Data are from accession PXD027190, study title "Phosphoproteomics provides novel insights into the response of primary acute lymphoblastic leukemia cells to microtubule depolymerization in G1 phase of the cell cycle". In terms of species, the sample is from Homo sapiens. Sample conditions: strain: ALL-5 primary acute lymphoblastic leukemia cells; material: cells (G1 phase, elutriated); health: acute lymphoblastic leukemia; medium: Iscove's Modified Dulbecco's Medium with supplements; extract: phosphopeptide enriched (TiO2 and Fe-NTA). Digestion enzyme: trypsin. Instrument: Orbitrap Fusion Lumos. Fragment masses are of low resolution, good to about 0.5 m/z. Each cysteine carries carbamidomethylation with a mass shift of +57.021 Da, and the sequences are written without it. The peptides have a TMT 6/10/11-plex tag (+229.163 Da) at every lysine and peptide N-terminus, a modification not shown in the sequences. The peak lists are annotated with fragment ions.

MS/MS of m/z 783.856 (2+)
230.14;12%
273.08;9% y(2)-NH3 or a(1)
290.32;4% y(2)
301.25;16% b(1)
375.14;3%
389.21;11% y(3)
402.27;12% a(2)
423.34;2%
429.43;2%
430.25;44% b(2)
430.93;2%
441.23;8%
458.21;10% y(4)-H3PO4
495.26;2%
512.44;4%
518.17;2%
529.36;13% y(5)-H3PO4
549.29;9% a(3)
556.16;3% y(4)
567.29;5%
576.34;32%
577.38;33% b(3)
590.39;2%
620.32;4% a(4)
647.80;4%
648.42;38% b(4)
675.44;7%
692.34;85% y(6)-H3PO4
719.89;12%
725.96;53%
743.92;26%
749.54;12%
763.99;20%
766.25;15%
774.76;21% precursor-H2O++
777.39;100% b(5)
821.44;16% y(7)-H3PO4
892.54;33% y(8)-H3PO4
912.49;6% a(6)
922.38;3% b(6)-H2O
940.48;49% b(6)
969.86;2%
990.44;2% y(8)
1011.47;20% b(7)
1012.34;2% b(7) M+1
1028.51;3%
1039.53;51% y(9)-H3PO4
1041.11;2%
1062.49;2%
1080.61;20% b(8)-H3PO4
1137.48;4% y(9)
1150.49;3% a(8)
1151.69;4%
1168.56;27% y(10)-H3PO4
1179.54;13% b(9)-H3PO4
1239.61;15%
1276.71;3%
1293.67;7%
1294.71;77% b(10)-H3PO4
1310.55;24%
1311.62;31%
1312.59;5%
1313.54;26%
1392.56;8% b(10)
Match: AEFAEYAS[+79.9663]VDR (0.99)
Molecular formula: C63[13C]4H101N15[15N]O25P; Matched intensity: 68%; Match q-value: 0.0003; Source protein: Phosphoprotein associated with glycosphingolipid-enriched microdomains 1 (PAG1, Q9NWQ8); Residues whose order the peaks leave open: none